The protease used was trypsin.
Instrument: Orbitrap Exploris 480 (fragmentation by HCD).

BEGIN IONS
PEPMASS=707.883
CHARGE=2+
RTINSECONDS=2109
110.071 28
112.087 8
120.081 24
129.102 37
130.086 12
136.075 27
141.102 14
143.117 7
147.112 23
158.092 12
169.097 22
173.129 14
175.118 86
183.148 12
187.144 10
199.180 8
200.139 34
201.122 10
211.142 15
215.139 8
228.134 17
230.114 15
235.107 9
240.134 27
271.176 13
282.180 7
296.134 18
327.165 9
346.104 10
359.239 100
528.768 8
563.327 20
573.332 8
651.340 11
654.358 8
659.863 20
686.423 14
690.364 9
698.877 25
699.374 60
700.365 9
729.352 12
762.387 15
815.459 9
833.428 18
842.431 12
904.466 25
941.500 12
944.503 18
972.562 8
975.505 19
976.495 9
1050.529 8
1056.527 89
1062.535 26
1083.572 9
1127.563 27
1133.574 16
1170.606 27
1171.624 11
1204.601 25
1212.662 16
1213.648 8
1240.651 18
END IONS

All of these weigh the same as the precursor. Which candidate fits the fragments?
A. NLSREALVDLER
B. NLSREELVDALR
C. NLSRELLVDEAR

The answer is B. b and y ions matched in the spectrum: 5 for A, 14 for B and 5 for C.

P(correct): 0.99
Labelled peaks: {"y1": 175.118, "y3": 359.239, "y5": 573.332, "y6": 686.423, "y7": 815.459, "y8": 944.503, "b2": 228.134, "b6": 729.352, "b7": 842.431, "b8": 941.500, "b9": 1056.527, "b9++": 528.768, "b10": 1127.563, "b11": 1240.651, "y1-NH3": 158.092, "y2-NH3": 271.176, "y9-NH3": 1083.572, "y10-NH3": 1170.606, "a2": 200.139, "a11": 1212.662, "parent-H2O++": 698.877, "parent-NH3++": 699.374, "int LS-CO": 173.129, "int LS": 201.122, "R-NH3 immonium": 112.087}
Probably mixed in: IPAASAAAMNLASAR/2 at m/z 707.88, with b2 211.142, b3 282.180, y7 762.387, y8 833.428, y9 904.466, y10 975.505, y11 1062.535, y12 1133.574, y13 1204.601